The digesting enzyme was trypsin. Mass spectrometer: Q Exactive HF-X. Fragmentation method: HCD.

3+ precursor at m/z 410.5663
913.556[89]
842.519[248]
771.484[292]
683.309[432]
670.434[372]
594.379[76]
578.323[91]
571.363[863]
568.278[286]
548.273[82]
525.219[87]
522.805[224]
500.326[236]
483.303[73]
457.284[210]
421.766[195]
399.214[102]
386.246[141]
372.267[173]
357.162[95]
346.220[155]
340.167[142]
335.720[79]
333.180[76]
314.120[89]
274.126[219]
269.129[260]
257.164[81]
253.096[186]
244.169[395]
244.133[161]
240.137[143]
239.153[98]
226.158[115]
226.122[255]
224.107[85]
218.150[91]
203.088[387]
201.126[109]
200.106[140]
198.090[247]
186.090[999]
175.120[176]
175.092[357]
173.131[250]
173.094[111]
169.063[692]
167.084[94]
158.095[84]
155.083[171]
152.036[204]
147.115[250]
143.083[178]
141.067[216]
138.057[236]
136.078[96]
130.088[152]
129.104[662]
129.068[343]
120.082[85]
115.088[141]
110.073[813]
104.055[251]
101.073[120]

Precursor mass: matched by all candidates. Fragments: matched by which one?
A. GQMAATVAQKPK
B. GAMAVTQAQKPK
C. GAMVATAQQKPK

Option A. The b and y ion matches total 15 for A, 6 for B and 5 for C.

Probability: 99%
What each peak is: 101.07 -> Q immonium, 104.06 -> M immonium, 115.09 -> internal AA-CO, 129.10 -> y1-H2O, 130.09 -> y1-NH3, 143.08 -> internal AA, 147.12 -> y1, 155.08 -> internal AT-H2O, 158.10 -> a2, 169.06 -> b2-NH3, 173.09 -> internal AT, 173.13 -> internal TV-CO, 175.09 -> internal MA-CO, 186.09 -> b2, 200.11 -> internal AQ, 201.13 -> internal TV, 203.09 -> internal MA, 226.12 -> internal AAT-H2O, 226.16 -> y2-H2O, 244.13 -> internal AAT, 244.17 -> y2, 257.16 -> internal QK, 274.13 -> internal MAA, 335.72 -> y6^2, 372.27 -> y3, 386.25 -> y7^2, 421.77 -> y8^2, 457.28 -> y9^2, 483.30 -> y4-NH3, 500.33 -> y4, 522.81 -> y10^2, 571.36 -> y5, 578.32 -> y11-NH3^2, 670.43 -> y6, 771.48 -> y7, 842.52 -> y8, 913.56 -> y9